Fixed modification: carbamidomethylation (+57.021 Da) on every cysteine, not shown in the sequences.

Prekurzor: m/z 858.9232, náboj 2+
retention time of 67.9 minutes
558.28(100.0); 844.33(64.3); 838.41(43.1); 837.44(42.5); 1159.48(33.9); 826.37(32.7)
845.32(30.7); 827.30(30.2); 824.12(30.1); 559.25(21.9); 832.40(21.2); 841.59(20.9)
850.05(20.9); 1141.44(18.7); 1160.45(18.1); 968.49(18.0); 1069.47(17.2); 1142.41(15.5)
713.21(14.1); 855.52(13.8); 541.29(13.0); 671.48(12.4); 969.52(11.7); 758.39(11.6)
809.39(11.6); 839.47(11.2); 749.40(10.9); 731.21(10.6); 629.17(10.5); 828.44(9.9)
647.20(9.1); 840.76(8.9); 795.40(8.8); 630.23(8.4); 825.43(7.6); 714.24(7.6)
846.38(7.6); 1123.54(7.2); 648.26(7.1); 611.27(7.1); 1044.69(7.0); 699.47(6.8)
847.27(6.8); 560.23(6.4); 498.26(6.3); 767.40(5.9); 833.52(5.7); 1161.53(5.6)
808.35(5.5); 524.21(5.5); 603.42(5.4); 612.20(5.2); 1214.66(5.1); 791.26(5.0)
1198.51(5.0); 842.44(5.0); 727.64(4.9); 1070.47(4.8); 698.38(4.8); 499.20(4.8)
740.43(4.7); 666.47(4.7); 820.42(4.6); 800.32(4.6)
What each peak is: 558.28 (y(5)+), 844.33 (b(8)-H2O+), 838.41 (y(8)-NH3+), 1159.48 (b(11)+), 845.32 (b(8)-H2O+ isotope), 559.25 (y(5)+ isotope), 850.05 (precursor-H2O++), 1141.44 (b(11)-H2O+), 1160.45 (b(11)+ isotope), 968.49 (y(9)+), 1069.47 (y(10)+), 1142.41 (b(11)-H2O+ isotope), 855.52 (y(8)+), 541.29 (y(5)-NH3+), 671.48 (y(6)+), 969.52 (y(9)+ isotope), 758.39 (y(7)+), 839.47 (y(8)-NH3+ isotope), 749.40 (b(7)+), 731.21 (b(7)-H2O+), 648.26 (b(6)+), 1070.47 (y(10)+ isotope), 740.43 (y(7)-H2O+)
Putative peptide: SQSSEETLPSLPQSAR [90%]
Theoretical neutral mass: 1715.8326 Da; Mass error: -0.4 ppm; Cleavages seen: 6 of 15; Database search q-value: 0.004; Observed mass: 1715.832 Da; Specificity: one end was not made by the enzyme; Residues the ladder does not order: S1-E6, P12-R16

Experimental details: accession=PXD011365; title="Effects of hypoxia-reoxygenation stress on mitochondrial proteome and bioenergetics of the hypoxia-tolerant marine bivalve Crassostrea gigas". Sample from Magallana gigas. Sample conditions: material: gill mitochondria; extract: phosphoprotein-enriched mitochondrial proteins. Protein digestion was performed with trypsin. Fragmentation: CID. Fragment m/z values are accurate only to about 0.5.